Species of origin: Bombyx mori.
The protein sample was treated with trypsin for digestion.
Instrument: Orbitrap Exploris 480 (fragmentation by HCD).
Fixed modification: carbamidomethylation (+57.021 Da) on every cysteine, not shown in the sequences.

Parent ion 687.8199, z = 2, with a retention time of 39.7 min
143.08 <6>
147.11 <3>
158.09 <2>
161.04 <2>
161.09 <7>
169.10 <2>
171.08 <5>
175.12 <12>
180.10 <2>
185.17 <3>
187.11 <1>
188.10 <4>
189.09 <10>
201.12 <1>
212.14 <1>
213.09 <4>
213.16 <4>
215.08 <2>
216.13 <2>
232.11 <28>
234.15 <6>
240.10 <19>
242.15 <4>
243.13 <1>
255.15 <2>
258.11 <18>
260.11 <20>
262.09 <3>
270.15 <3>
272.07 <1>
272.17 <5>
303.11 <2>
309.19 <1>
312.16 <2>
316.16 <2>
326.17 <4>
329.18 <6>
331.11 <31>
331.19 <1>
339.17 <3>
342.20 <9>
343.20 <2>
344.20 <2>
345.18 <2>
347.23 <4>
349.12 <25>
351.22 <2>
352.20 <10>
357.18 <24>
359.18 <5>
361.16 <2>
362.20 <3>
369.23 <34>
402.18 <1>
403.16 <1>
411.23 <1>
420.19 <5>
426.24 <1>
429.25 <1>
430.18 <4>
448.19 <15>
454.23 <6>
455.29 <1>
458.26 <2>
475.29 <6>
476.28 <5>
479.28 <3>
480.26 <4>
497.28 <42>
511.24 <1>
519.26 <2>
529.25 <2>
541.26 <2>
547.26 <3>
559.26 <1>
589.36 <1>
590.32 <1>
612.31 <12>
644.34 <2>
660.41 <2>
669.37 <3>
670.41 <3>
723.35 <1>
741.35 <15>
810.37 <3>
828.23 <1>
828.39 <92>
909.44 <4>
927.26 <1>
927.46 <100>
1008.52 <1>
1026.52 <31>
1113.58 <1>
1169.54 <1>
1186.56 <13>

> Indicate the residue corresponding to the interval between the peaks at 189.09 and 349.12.
Delta = 160.03; match: cysteine (C) with carbamidomethylation (residue mass 160.03).

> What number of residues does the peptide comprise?
Residues: 12.

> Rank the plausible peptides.
1) STCVVSEDQPPR 99%

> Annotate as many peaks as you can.
175.12 = y1, 272.17 = y2, 369.23 = y3, 497.28 = y4, 612.31 = y5, 741.35 = y6, 828.39 = y7, 927.46 = y8, 1026.52 = y9, 1186.56 = y10, 189.09 = b2, 349.12 = b3, 448.19 = b4, 547.26 = b5, 158.09 = y1-NH3, 255.15 = y2-NH3, 351.22 = y3-H2O, 352.20 = y3-NH3, 479.28 = y4-H2O, 480.26 = y4-NH3, 723.35 = y6-H2O, 810.37 = y7-H2O, 909.44 = y8-H2O, 1008.52 = y9-H2O, 1169.54 = y10-NH3, 171.08 = b2-H2O, 331.11 = b3-H2O, 430.18 = b4-H2O, 529.25 = b5-H2O, 161.09 = a2, 420.19 = a4, 519.26 = a5, 169.10 = int VS-H2O, 187.11 = int VS, 232.11 = int CV-CO, 260.11 = int CV, 262.09 = int TC, 359.18 = int CVV, 361.16 = int TCV

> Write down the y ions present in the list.
y1, y2, y3, y4, y5, y6, y7, y8, y9 and y10.